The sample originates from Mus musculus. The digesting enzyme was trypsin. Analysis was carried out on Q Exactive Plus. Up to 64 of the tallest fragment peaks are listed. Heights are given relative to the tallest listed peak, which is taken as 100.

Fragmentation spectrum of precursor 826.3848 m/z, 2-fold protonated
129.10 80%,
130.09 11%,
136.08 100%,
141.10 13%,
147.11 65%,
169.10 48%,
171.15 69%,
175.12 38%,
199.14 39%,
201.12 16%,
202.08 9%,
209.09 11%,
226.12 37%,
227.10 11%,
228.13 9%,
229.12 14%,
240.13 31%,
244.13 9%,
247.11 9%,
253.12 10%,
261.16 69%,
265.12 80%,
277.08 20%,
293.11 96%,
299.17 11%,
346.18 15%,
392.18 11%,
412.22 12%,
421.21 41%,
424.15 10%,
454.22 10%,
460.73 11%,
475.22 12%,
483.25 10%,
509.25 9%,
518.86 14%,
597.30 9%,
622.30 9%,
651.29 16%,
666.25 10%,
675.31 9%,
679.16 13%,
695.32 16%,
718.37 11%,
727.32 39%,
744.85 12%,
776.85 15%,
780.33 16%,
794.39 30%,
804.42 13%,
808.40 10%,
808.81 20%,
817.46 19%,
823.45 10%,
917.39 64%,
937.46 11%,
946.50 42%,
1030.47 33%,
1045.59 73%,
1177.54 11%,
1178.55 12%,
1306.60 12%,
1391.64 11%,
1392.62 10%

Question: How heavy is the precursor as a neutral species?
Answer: Mass (neutral) 1650.755 Da, computed as (m/z − 1.00728) × 2.

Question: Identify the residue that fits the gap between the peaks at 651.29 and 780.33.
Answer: They sit 129.04 apart, and that matches glutamate (E) (residue mass 129.04).

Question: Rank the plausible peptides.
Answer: VVM(+15.99)EFLHEC(+57.02)MVNK (0.99)

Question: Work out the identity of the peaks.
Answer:
129.10: y1-H2O
130.09: y1-NH3
147.11: y1
171.15: a2
199.14: b2
244.13: y2-NH3
261.16: y2
346.18: b3
424.15: int(M(+15.99)EF)
475.22: b4
622.30: b5
651.29: y5
695.32: y11-CH4SO 2+
727.32: y11 2+
744.85: y12-CH4SO 2+
776.85: y12 2+
780.33: y6
917.39: y7
1030.47: y8
1177.54: y9
1178.55: y9 M+1
1306.60: y10
1391.64: b11

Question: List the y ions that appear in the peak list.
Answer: y1, y2, y5, y6, y7, y8, y9, y10, y11 and y12.

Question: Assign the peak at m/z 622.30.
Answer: Ion: b5. m/z: 622.30. Corresponds to the first 5 residues (VVMEF), charge 1+.